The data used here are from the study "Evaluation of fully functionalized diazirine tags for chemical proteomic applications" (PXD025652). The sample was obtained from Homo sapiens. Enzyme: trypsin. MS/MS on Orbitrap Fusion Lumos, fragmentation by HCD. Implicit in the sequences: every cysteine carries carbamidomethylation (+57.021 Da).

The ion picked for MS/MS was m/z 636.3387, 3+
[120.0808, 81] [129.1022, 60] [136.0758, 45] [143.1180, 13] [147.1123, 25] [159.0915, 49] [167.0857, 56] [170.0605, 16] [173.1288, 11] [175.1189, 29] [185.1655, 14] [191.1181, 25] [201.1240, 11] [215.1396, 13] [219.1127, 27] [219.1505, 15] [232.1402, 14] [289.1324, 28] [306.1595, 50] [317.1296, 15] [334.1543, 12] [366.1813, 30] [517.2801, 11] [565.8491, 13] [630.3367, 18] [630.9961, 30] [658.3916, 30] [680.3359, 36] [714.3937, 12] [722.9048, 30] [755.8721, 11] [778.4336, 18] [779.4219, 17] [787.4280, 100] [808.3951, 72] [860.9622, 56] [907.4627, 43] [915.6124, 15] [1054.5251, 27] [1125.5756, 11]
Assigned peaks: 120.0808 Imm-F | 159.0915 Imm-W | 173.1288 int TV-CO | 175.1189 y1 | 201.1240 int TV | 306.1595 a2 | 334.1543 b2 | 565.8491 y10^2 | 630.3367 prec-H2O^3 | 658.3916 y12^2 | 714.3937 y13-NH3^2 | 722.9048 y13^2 | 778.4336 y14-H2O^2 | 787.4280 y14^2 | 860.9622 y15^2 | 915.6124 y8
Assignment: WFEENASQSTVKVLIR (0.90)
PTMs: none
Molecular formula: C86H135N23O26
Calculated monoisotopic mass: 1905.9949 Da
Matched intensity: 45%
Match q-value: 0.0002
Source protein: Interleukin enhancer-binding factor 2 (ILF2, Q12905)
Species: Homo sapiens
Neutral mass: 1905.994 Da
Order not fixed by the main ion series: N5-A6, S7-Q8, S9-I15